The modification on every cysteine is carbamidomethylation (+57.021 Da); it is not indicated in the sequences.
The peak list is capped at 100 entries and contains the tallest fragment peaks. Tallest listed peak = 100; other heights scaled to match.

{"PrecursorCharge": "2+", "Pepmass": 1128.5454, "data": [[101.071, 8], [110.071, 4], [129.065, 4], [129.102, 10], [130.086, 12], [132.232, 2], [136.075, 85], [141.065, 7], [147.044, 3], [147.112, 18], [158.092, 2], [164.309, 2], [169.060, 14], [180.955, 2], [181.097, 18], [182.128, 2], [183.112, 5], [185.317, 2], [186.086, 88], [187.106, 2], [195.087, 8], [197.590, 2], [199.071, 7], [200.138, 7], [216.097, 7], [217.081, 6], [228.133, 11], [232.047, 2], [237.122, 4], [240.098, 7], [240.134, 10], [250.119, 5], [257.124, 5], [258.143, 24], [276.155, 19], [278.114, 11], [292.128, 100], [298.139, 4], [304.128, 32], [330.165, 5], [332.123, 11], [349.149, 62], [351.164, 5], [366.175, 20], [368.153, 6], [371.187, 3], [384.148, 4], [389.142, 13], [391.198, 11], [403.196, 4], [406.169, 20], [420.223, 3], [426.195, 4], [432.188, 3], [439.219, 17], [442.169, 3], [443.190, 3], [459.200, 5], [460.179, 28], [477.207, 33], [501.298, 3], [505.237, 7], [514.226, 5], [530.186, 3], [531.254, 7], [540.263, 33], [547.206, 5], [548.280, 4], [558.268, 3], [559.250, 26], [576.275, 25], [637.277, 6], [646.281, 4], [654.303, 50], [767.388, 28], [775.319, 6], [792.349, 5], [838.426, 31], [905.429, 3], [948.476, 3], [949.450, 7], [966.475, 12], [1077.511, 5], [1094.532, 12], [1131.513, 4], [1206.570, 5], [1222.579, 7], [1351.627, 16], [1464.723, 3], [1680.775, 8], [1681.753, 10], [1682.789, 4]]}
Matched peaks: y1 +K 147.112; y2 +E 276.155; y3 +Y 439.219; y4 +T 540.263; y5 +N 654.303; y6 +L 767.388; y7 +A 838.426; y8 +Q 966.475; y9 +Q 1094.532; y11 +EQ 1351.627; y12 +I 1464.723; b2 +AN 186.086; b3 +Y 349.149; b4 +Q 477.207; b5 +V 576.275; b7 +SE 792.349; b8 +I 905.429; y1-H2O 129.102; y1-NH3 130.086; y2-H2O 258.143; y5-NH3 637.277; y8-H2O 948.476; y8-NH3 949.450; y9-NH3 1077.511; b2-NH3 169.060; b3-NH3 332.123; b4-H2O 459.200; b4-NH3 460.179; b5-H2O 558.268; b5-NH3 559.250; b6-NH3 646.281; b7-NH3 775.319; a2 158.092; a5 548.280; int(VS) 187.106; int(SE-H2O) 199.071; int(QV-CO) 200.138; int(NT) 216.097; int(SE) 217.081; int(QV) 228.133; int(NY-CO) 250.119; int(QQ) 257.124; int(NY) 278.114; int(YQ) 292.128; int(SEI) 330.165; int(IEQ) 371.187; int(YQV) 391.198; int(NYQ) 406.169; int(NYQV) 505.237; int(EQQQ) 514.226; Imm-Q 101.071; Imm-Y 136.075
Peptide call: ANYQVSEIEQQQALNTYEK
Estimated confidence: high
Close rivals: none in contention
Monoisotopic mass: 2255.0706 Da
Intensity explained: 79%
Neutral mass: 2255.076 Da
Order not shown by the fragments: A1-N2, S6-E7, E9-Q10

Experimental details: Digestion protease: trypsin. Spectra from Q Exactive. Fragments with a clear isotope pattern were recalculated as singly charged ions.